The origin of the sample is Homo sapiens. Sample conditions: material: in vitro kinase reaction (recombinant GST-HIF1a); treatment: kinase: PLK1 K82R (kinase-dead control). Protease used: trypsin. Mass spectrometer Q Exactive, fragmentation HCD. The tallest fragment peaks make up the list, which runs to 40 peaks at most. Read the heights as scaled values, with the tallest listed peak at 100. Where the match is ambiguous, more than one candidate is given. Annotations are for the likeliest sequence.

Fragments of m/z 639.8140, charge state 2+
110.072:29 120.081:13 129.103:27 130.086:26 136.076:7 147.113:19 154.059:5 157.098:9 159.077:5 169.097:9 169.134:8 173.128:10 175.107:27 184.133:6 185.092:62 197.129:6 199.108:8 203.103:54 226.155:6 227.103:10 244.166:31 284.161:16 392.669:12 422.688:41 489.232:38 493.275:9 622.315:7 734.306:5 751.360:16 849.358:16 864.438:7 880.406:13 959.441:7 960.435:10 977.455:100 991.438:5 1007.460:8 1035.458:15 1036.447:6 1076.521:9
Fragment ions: y1-H2O at 129.103, y1-NH3 at 130.086, y1 at 147.113, internal VP-CO at 169.134, a2 at 175.107, b2-H2O at 185.092, internal VP at 197.129, internal PE-CO at 199.108, b2 at 203.103, y2-H2O at 226.155, internal PE at 227.103, y2 at 244.166, b3-H2O at 284.161, y8^2 at 489.232, y5 at 622.315, y6 at 751.360, y7 at 880.406, y8-H2O at 959.441, y8-NH3 at 960.435, y8 at 977.455, a9 at 1007.460, b9 at 1035.458, y9 at 1076.521
Peptide candidates:
- TTVPEEELNPK + a sodium ion in place of a proton (+21.982 Da) (site open), 90%
From protein: Hypoxia-inducible factor 1-alpha (HIF1A, Q16665)
Species: Homo sapiens
Observed mass: 1277.613 Da